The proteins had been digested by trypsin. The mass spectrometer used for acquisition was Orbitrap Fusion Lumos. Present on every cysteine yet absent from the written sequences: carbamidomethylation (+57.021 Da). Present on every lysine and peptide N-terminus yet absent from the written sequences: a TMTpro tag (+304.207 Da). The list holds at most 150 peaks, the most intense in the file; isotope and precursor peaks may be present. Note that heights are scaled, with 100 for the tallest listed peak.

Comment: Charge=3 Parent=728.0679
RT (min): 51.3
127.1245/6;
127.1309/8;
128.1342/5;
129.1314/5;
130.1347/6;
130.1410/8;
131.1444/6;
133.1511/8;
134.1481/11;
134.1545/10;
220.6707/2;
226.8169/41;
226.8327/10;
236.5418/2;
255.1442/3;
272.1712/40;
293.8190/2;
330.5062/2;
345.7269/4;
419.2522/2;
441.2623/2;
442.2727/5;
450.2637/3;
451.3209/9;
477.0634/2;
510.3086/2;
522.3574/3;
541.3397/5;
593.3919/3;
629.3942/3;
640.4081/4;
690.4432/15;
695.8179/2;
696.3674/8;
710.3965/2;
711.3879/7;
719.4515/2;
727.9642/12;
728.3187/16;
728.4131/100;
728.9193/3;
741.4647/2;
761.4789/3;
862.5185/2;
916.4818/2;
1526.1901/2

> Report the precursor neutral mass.
In daltons, 2181.182, from (m/z − 1.00728) × 3.

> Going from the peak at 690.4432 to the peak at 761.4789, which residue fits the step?
With a residue mass of 71.0371, alanine (A) matches the gap of 71.0357.

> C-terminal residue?
Lysine [K].

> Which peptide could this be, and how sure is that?
HVVTTGFCNTAPAAK [almost certain]

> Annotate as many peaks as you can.
451.3209 y(1)
522.3574 y(2)
593.3919 y(3)
690.4432 y(4)
345.7269 y(4)++
761.4789 y(5)
862.5185 y(6)
442.2727 b(1)
541.3397 b(2)
640.4081 b(3)
741.4647 b(4)
450.2637 b(6)++
441.2623 b(6)-H2O++
127.1245 reporter ion
127.1309 reporter ion
128.1342 reporter ion
129.1314 reporter ion
130.1347 reporter ion
130.1410 reporter ion
131.1444 reporter ion
133.1511 reporter ion
134.1481 reporter ion
134.1545 reporter ion

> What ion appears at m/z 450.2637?
At m/z 450.2637 the ion is b(6)++, which denotes the first 6 residues (HVVTTG), charge 2+.

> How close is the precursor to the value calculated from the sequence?
Referenced to the computed m/z of 728.0693, the error is -2.0 ppm.